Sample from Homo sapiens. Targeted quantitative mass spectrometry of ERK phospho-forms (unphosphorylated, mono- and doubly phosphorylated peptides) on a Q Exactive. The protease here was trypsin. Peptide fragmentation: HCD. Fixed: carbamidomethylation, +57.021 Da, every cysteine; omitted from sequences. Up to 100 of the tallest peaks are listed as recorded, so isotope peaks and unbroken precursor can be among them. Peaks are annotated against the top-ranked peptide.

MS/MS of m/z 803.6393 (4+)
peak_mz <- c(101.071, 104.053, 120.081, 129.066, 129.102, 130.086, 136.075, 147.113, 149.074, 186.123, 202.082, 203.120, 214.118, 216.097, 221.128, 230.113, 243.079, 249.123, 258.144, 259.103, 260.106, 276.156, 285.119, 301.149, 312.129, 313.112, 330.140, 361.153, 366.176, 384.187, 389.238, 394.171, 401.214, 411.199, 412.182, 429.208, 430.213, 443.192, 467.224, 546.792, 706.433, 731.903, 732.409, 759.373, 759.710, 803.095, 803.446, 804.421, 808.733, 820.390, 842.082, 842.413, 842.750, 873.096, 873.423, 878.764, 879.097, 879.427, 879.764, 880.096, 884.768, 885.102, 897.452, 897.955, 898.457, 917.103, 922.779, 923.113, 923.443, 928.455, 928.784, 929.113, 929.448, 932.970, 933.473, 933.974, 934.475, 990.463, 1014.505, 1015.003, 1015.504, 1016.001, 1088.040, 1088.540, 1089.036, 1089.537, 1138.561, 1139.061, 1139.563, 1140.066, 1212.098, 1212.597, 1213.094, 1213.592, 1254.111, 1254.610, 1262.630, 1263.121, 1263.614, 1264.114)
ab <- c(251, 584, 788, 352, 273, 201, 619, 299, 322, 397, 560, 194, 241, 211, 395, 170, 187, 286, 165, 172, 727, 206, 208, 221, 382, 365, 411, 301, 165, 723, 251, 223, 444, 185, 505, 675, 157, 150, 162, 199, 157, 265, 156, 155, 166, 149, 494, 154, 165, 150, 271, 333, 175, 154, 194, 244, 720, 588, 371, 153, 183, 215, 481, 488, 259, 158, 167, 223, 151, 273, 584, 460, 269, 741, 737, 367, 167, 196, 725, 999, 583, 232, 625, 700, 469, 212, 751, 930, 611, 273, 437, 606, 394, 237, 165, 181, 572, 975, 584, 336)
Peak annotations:
101.071 a2
104.053 imm M
120.081 imm F
129.066 b2
129.102 y1-H2O
130.086 y1-NH3
136.075 imm Y
147.113 y1
186.123 internal NV-CO
202.082 internal SN
214.118 internal NV
216.097 b3
221.128 internal TF-CO
230.113 internal QT
249.123 internal TF
258.144 y2-H2O
259.103 internal GSN
260.106 internal MQ
276.156 y2
301.149 internal SNV
312.129 b4-H2O
313.112 b4-NH3
330.140 b4
361.153 internal MQT
389.238 y3
401.214 a5
411.199 b5-H2O
412.182 b5-NH3
429.208 b5
430.213 b5 iso1
546.792 y9++
731.903 y12++
732.409 y12++ iso1
759.373 y19+++
759.710 y19+++ iso1
842.082 y21+++
842.413 y21+++ iso1
842.750 y21+++ iso2
884.768 y22+++
885.102 y22+++ iso1
897.452 y15++
897.955 y15++ iso1
898.457 y15++ iso2
928.455 y23+++
928.784 y23+++ iso1
929.113 y23+++ iso2
929.448 y23+++ iso3
932.970 y16++
933.473 y16++ iso1
933.974 y16++ iso2
934.475 y16++ iso3
1014.505 y17++
1015.003 y17++ iso1
1015.504 y17++ iso2
1016.001 y17++ iso3
1088.040 y18++
1088.540 y18++ iso1
1089.036 y18++ iso2
1089.537 y18++ iso3
1138.561 y19++
1139.061 y19++ iso1
1139.563 y19++ iso2
1140.066 y19++ iso3
1212.098 y20++
1212.597 y20++ iso1
1213.094 y20++ iso2
1213.592 y20++ iso3
1254.111 y21-NH3++
1254.610 y21-NH3++ iso1
1262.630 y21++
1263.121 y21++ iso1
1263.614 y21++ iso2
1264.114 y21++ iso3
Rank 1: AGSNVMQTFTFYASEDKLENRGNYVLEK (prob. 99%)
Chemical formula: C141H215N37O47S; Theoretical neutral mass: 3210.5292 Da; Protein match: Betaine--homocysteine S-methyltransferase 1 (BHMT, Q93088); Location: 66-93; Protein's organism: Homo sapiens; Neutral mass: 3210.528 Da